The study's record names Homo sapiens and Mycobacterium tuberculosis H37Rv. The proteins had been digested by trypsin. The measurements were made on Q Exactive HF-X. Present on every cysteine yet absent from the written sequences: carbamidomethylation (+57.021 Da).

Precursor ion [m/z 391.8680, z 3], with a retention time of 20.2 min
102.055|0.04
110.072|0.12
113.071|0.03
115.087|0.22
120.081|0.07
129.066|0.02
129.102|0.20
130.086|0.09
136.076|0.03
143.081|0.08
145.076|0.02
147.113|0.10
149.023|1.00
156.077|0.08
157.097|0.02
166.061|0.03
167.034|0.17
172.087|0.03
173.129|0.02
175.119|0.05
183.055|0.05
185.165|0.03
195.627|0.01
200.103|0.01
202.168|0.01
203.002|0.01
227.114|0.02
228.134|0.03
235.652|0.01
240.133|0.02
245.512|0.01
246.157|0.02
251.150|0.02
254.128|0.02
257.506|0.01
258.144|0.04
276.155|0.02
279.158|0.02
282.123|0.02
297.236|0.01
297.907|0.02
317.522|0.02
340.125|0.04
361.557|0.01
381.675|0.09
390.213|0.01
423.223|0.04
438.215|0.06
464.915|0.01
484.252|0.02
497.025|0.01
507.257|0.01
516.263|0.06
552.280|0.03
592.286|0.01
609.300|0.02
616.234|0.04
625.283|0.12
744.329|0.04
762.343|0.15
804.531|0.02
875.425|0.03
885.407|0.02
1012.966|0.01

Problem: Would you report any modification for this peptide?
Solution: No reportable modification.

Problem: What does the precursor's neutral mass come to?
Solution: 1172.582 Da, which is the difference m/z − 1.00728 multiplied by 3.

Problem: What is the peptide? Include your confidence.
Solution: AAGVIHSDFEK
Estimated probability: 99%

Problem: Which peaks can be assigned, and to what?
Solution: 115.087 = a2, 129.102 = y1-H2O, 762.343 = y6, 110.072 = immonium H, 625.283 = y5, 147.113 = y1, 381.675 = y6^2, 130.086 = y1-NH3, 143.081 = b2, 120.081 = immonium F, 438.215 = y7^2, 516.263 = y9^2, 102.055 = immonium E, 423.223 = y3, 340.125 = HSD internal, 258.144 = y2-H2O, 744.329 = y6-H2O, 228.134 = AGV internal, 875.425 = y7, 276.155 = y2, 507.257 = y9-H2O^2, 200.103 = b3